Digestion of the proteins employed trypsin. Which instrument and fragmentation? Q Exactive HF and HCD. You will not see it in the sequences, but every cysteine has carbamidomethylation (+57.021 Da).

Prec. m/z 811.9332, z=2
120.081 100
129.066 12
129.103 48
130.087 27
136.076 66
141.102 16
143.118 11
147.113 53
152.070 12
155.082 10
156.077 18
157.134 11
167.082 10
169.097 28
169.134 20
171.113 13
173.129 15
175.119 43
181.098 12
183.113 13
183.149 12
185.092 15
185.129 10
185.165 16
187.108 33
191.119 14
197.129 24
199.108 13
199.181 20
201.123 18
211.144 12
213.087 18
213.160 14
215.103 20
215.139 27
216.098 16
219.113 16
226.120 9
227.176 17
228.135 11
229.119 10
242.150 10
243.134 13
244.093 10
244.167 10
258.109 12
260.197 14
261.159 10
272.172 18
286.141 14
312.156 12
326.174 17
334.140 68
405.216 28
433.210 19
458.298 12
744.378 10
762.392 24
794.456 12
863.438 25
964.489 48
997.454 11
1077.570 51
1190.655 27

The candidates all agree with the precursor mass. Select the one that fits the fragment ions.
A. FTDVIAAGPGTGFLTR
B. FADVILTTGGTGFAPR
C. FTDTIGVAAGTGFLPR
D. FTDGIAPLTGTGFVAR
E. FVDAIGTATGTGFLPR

B = FADVILTTGGTGFAPR. The matched b and y ions number 1 for A, 10 for B, 2 for C, 1 for D and 5 for E.

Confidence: 0.99
Explained peaks: immonium F = 120.081 | y1 = 175.119 | a2 = 191.119 | internal-TGG = 216.098 | b2 = 219.113 | y2 = 272.172 | internal-ADV = 286.141 | b3 = 334.140 | a4 = 405.216 | b4 = 433.210 | y8-H2O = 744.378 | y8 = 762.392 | y9 = 863.438 | y10 = 964.489 | y11 = 1077.570 | y12 = 1190.655